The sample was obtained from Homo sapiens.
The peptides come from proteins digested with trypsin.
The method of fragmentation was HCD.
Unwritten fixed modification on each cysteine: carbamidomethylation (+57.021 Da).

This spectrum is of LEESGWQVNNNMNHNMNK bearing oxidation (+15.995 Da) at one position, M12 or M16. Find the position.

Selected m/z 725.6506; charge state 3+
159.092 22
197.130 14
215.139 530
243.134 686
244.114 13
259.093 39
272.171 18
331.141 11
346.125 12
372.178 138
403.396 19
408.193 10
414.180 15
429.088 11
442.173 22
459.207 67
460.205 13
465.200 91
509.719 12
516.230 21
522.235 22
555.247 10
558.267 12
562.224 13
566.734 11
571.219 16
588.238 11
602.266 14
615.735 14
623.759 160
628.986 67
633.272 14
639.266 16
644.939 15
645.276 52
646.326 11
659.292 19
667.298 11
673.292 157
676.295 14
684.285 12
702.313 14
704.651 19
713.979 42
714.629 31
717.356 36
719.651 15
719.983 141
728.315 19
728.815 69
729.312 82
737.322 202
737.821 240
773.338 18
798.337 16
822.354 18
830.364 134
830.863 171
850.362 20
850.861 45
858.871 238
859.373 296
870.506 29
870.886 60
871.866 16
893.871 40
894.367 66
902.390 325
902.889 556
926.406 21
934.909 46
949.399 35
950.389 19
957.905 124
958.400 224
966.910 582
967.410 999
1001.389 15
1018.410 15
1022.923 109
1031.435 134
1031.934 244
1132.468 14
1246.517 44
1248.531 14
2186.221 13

Fits M16, not M12: y_4 at 522.235, y_5 at 659.292 and y_6 at 773.338. The peptide is LEESGWQVNNNMNHNM[Oxidation]NK; the site is M16.

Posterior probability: 99%
Fragment annotation:
mz,ion
408.193,y_3
522.235,y_4
659.292,y_5
773.338,y_6
1018.410,y_8
509.719,y_8(2+)
1132.468,y_9
566.734,y_9(2+)
1246.517,y_10
623.759,y_10(2+)
673.292,y_11(2+)
737.322,y_12(2+)
858.871,y_14(2+)
902.390,y_15(2+)
966.910,y_16(2+)
644.939,y_16(3+)
1031.435,y_17(2+)
243.134,b_2
372.178,b_3
459.207,b_4
516.230,b_5
702.313,b_6
830.364,b_7
957.905,b_16(2+)
1001.389,y_8-17
728.815,y_12-17(2+)
850.362,y_14-17(2+)
893.871,y_15-17(2+)
934.909,y_16-64(2+)
958.400,y_16-17(2+)
1022.923,y_17-17(2+)
949.399,b_16-17(2+)
215.139,a_2
719.651,p-18(3+)
719.983,p-17(3+)
259.093,internal EE
331.141,internal SGW
346.125,internal EES
159.092,imm(W)
729.312,y_12-17(2+)+i
737.821,y_12(2+)+i
859.373,y_14(2+)+i
894.367,y_15-17(2+)+i
902.889,y_15(2+)+i
967.410,y_16(2+)+i
1031.934,y_17(2+)+i